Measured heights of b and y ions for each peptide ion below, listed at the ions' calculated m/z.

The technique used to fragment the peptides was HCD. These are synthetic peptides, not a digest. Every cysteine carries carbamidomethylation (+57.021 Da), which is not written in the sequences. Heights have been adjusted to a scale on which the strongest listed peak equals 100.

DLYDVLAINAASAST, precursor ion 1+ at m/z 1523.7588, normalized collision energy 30
790.398|100 = b7
606.277|56 = b5
507.209|55 = b4
719.361|51 = b6
1088.562|36 = b10
903.482|24 = b8
392.182|17 = b3
229.118|12 = b2
1017.525|5 = b9
805.405|3 = y9
1159.599|3 = b11

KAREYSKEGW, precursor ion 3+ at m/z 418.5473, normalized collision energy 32
563.270|100 = y9^2
735.378|51 = b6
205.097|43 = y1
262.119|28 = y2
606.288|11 = y5
496.762|8 = b8^2
519.256|8 = y4
527.751|7 = y8^2
525.272|6 = b9^2
432.240|5 = b7^2
648.346|3 = b5
769.352|3 = y6
863.473|3 = b7
368.193|2 = b6^2

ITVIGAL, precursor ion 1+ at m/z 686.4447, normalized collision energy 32
314.207|100 = b3
215.139|68 = b2
373.245|64 = y4
203.139|44 = y2
260.160|40 = y3
132.102|20 = y1
427.292|12 = b4
555.350|12 = b6
472.313|8 = y5
484.313|8 = b5

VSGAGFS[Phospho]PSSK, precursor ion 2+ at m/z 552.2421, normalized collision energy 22
917.376|100 = y9
789.318|69 = y7
1004.408|59 = y10
187.108|58 = b2
502.708|38 = y10^2
459.192|28 = y9^2
315.166|23 = b4
585.228|18 = y5
418.230|16 = y4
860.355|16 = y8
732.296|14 = y6
244.129|12 = b3
519.256|10 = b6
147.113|8 = y1
372.188|6 = b5
686.255|4 = b7
395.163|3 = y7^2

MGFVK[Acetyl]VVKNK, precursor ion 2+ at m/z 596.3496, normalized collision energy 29
757.493|100 = y6
336.138|83 = b3
530.829|83 = y9^2
502.319|71 = y8^2
261.156|53 = y2
587.388|52 = y5
856.561|51 = y7
389.251|44 = y3
488.319|39 = y4
1060.651|31 = y9
704.380|29 = b6
428.784|28 = y7^2
605.312|28 = b5
189.069|27 = b2
147.113|20 = y1
803.448|19 = b7
435.206|18 = b4
1003.630|14 = y8
1045.586|11 = b9
379.250|9 = y6^2
931.543|3 = b8
523.297|2 = b9^2

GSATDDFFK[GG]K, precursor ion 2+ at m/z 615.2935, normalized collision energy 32
913.441|100 = y6
389.251|80 = y2
1014.489|73 = y7
536.319|58 = y3
798.414|50 = y5
683.388|42 = y4
145.061|23 = b2
317.146|17 = b4
147.113|16 = y1
1085.526|15 = y8
216.098|9 = b3
507.748|6 = y7^2

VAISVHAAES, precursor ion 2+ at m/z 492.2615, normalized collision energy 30
171.113|100 = b2
813.410|75 = y8
700.326|67 = y7
884.447|44 = y9
514.226|35 = y5
106.050|24 = y1
613.294|13 = y6
407.209|11 = y8^2
878.473|9 = b9
284.197|8 = b3
749.430|8 = b8
235.092|5 = y2
678.393|5 = b7
371.229|3 = b4
607.356|3 = b6
339.700|2 = b7^2
375.219|2 = b8^2
439.740|2 = b9^2

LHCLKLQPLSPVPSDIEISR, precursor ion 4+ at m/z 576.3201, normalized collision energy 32
916.473|100 = y8
458.740|94 = y8^2
595.839|82 = b10^2
819.421|61 = y7
504.278|54 = y4
251.150|41 = b2
732.389|39 = y6
617.362|35 = y5
693.900|31 = b12^2
375.235|26 = y3
644.366|19 = b11^2
893.503|15 = b7
552.323|12 = b9^2
411.181|11 = b3
262.151|10 = y2
447.255|10 = b7^2
495.781|10 = b8^2
175.119|9 = y1
524.265|9 = b4
397.562|5 = b10^3
765.444|5 = b6
990.555|5 = b8
1190.671|5 = b10
643.349|4 = b17^3
843.456|4 = b15^2
309.184|2 = y5^2
1103.639|2 = b9
652.360|1 = b5

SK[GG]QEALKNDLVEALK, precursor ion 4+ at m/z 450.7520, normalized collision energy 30
564.786|100 = b9^2
460.277|97 = y4
559.345|60 = y5
735.383|52 = b12^2
147.113|35 = y1
331.234|29 = y3
260.197|24 = y2
621.328|24 = b10^2
771.400|19 = b6
330.177|17 = b2
458.236|10 = b3
450.251|9 = b7^2
901.499|9 = y8
280.176|8 = y5^2
587.278|8 = b4
671.882|8 = y12^2
515.301|6 = y9^2
571.843|6 = y10^2
658.315|5 = b5
787.456|5 = y7
507.272|4 = b8^2
405.243|3 = y11^3
1128.564|3 = b9
329.661|2 = b5^2
514.270|2 = b13^3
899.495|2 = b7
376.860|1 = b9^3

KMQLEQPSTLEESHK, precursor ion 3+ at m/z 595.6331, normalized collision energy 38
630.328|100 = b5
371.204|89 = y3
629.289|88 = y5
758.387|81 = b6
284.172|75 = y2
742.373|70 = y6
843.421|69 = y7
500.246|60 = y4
501.285|60 = b4
930.453|56 = y8
1027.505|51 = y9
388.201|46 = b3
147.113|30 = y1
260.143|16 = b2
514.256|16 = y9^2
315.668|10 = b5^2
371.690|4 = y6^2
379.697|4 = b6^2
942.471|3 = b8
1043.519|3 = b9